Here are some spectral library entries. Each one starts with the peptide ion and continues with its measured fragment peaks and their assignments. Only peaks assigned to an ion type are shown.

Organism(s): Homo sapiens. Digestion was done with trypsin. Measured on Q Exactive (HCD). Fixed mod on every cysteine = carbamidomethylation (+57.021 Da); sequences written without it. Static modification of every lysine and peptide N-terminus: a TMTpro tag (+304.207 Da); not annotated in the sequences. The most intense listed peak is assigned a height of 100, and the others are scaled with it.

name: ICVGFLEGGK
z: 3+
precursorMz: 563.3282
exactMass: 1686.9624
masses: [102.055, 115.051, 120.081, 177.102, 205.097, 215.139, 226.164, 233.165, 243.134, 254.674, 261.160, 305.214, 390.304, 418.299, 451.320, 508.342, 550.335, 565.363, 578.329, 649.403, 676.395, 677.398, 694.406, 734.419, 807.490, 853.493, 881.488, 994.570]
heights: [6, 1, 100, 6, 2, 7, 8, 5, 6, 6, 1, 16, 10, 35, 17, 17, 5, 50, 42, 6, 8, 16, 21, 83, 4, 18, 32, 1]
label: ["imm(E)", "internal-GG", "imm(F)", "internal-GF-CO", "internal-GF", "internal-LE-CO", "y1 2+", "internal-FL-CO", "internal-LE", "y2 2+", "internal-FL", "intact tag", "a1", "b1", "y1", "y2", "a2", "y3", "b2", "a3", "y4-H2O", "b3", "y4", "b4", "y5", "a5", "b5", "b6"]
Conf.: 99%